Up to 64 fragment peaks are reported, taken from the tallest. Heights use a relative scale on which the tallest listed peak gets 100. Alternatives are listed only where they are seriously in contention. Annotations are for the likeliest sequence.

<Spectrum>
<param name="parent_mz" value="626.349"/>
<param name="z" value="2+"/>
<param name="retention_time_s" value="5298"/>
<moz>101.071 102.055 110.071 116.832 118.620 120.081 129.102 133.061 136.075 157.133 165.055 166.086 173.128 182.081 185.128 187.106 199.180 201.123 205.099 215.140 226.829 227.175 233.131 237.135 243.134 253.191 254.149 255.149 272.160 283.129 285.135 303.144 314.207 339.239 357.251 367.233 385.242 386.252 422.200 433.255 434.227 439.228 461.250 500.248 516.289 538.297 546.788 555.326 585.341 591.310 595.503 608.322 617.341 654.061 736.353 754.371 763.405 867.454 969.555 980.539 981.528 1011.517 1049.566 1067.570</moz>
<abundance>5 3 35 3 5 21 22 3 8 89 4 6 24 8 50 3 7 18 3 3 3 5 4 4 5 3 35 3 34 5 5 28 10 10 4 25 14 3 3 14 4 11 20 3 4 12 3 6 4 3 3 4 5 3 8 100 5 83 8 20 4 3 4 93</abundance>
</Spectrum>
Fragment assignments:
immonium E 102.055
immonium Y 136.075
a2 157.133
internal-IS-CO 173.128
y1 182.081
b2 185.128
internal-SV 187.106
internal-LI-CO 199.180
internal-IS 201.123
internal-IE-CO 215.140
internal-LI 227.175
internal-IE 243.134
b3-H2O 254.149
b3 272.160
y2 283.129
internal-ISL 314.207
a4 357.251
b4-H2O 367.233
b4 385.242
y3-NH3 422.200
y7++ 434.227
y3 439.228
y4 538.297
precursor-H2O++ 617.341
y6-H2O 736.353
y6 754.371
y7 867.454
y8 980.539
y9-H2O 1049.566
y9 1067.570
Top hit: AISLIESVRTY (0.99)
Formula: C56H94N14O18
Share of listed intensity explained: 73%
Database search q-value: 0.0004
Protein's organism: Homo sapiens
Residues whose order the peaks leave open: A1-I2, E6-S7

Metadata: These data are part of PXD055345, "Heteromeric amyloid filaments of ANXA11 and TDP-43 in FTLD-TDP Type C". organism=Homo sapiens. Sample details: material: prefrontal cortex, sarkosyl-insoluble filament extract; clinical group: FTLD-TDP type C; extract: sarkosyl-insoluble, chymotrypsin digest; fraction: 5. Proteins were cut into peptides with chymotrypsin. The fragmentation method was HCD, and the measurements were made on Q Exactive Plus.